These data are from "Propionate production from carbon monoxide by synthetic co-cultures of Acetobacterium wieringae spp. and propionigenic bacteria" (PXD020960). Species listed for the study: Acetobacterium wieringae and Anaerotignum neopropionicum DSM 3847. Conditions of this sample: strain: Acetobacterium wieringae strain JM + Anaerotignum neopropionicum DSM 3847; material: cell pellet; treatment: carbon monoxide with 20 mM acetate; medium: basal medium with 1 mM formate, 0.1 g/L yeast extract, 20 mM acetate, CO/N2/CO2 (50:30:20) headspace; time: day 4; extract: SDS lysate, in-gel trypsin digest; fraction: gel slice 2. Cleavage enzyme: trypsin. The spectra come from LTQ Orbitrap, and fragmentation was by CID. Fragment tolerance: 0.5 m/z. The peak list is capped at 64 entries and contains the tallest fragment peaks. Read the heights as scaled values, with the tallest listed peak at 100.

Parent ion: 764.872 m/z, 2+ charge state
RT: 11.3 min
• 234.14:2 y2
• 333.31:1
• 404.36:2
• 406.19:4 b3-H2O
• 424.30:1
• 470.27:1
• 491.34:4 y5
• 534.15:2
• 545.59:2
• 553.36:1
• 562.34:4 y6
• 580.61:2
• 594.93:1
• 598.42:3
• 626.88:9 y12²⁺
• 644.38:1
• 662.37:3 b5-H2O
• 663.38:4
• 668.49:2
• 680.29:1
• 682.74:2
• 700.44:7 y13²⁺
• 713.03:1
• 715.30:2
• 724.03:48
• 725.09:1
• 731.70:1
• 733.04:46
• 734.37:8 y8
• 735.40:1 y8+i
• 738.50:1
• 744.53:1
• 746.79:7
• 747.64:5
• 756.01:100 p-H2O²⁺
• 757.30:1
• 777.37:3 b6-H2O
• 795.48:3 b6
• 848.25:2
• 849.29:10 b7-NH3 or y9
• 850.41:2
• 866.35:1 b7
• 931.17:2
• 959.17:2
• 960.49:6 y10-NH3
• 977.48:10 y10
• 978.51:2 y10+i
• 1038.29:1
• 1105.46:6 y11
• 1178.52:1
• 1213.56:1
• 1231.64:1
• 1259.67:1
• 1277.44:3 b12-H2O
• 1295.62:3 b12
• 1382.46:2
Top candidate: EFM(+15.99)KQDATASAVSK
Probability correct: 0.99
Formula: C64H105N17O24S | Calculated monoisotopic mass: 1527.7239 Da | Bonds covered: 9 of 13 | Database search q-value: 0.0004 | Order taken from the database: Q5-D6, S10-V12, S13-K14